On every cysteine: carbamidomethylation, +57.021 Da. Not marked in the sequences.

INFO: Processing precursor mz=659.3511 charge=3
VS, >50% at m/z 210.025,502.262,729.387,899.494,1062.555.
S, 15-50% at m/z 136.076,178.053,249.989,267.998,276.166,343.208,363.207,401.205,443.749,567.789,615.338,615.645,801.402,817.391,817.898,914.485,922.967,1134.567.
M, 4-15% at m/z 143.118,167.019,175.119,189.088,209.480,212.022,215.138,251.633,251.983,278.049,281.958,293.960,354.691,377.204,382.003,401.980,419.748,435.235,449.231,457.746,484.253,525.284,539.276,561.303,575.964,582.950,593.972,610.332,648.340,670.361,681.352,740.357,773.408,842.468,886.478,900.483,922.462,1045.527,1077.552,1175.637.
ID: KRQEQMLYGINIPETR
Confidence in the match: secure
Elemental formula: C85H142N26O26S; Theoretical neutral mass: 1975.0309 Da; Explained intensity: 52%; Cleavages seen: 10 of 15; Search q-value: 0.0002; Order taken from the database: K1-Q5, P13-E14
Matched peaks: imm Y = 136.076; y1 = 175.119; y4++ = 251.633; y2 = 276.166; b6++ = 401.205; b7-NH3++ = 449.231; b7++ = 457.746; y4-H2O = 484.253; y4 = 502.262; b8++ = 539.276; b9++ = 567.789; y5 = 615.338; b5 = 670.361; b11++ = 681.352; y6 = 729.387; a6 = 773.408; b6 = 801.402; y7 = 842.468; y8 = 899.494; b7 = 914.485; y9-NH3 = 1045.527; y9 = 1062.555; b8 = 1077.552; b9 = 1134.567; y10 = 1175.637

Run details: Species in the dataset: Leishmania tarentolae and Trypanosoma cruzi cruzi. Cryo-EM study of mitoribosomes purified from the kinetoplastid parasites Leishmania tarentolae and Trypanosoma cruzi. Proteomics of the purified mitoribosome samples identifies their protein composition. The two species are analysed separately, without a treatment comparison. The sample was digested using trypsin. Instrument used: Q Exactive.